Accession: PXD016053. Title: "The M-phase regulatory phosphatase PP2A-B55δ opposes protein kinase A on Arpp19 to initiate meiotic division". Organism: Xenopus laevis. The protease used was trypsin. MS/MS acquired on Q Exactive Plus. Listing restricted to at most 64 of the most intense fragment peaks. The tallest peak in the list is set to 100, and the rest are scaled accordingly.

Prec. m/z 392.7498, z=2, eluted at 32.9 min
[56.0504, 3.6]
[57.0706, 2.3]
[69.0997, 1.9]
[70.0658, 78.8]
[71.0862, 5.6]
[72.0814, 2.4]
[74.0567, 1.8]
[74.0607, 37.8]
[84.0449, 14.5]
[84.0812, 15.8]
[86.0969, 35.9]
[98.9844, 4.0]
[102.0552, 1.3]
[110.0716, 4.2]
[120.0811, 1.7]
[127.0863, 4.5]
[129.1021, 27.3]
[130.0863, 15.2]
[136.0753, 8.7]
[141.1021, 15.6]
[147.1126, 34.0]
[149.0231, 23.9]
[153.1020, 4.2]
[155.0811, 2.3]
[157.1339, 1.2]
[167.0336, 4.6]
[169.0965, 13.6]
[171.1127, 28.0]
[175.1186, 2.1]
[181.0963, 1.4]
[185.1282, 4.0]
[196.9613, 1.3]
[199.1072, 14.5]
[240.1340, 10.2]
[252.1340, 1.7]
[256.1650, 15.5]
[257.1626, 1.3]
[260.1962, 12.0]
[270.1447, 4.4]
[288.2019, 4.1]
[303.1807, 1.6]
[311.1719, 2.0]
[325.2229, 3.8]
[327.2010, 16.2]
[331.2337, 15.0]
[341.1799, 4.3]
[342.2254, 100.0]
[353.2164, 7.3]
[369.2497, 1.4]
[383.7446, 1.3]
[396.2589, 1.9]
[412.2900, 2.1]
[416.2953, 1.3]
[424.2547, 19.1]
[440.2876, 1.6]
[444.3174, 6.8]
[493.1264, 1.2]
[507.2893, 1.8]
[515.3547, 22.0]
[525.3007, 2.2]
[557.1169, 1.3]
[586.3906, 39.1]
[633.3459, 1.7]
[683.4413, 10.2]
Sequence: TPAAIALK - almost certain, 99%
PTMs: none
Elemental formula: C36H65N9O10
Bond coverage: 7 of 7
Residues the ladder does not order: none
Peak annotations: [(147.1126, "y1"), (260.1962, "y2"), (331.2337, "y3"), (444.3174, "y4"), (515.3547, "y5"), (586.3906, "y6"), (683.4413, "y7"), (342.2254, "y7++"), (199.1072, "b2"), (270.1447, "b3"), (341.1799, "b4"), (525.3007, "b6"), (129.1021, "y1-H2O"), (130.0863, "y1-NH3"), (181.0963, "b2-H2O"), (252.1340, "b3-H2O"), (507.2893, "b6-H2O"), (74.0607, "a1"), (171.1127, "a2"), (383.7446, "precursor-H2O++"), (141.1021, "int. PA-CO"), (157.1339, "int. AI-CO"), (169.0965, "int. PA"), (185.1282, "int. AI"), (240.1340, "int. PAA"), (256.1650, "int. AAI"), (327.2010, "int. AAIA"), (353.2164, "int. PAAI"), (369.2497, "int. AIAL"), (424.2547, "int. PAAIA"), (70.0658, "imm. P"), (84.0812, "imm. K-NH3"), (86.0969, "imm. L/I")]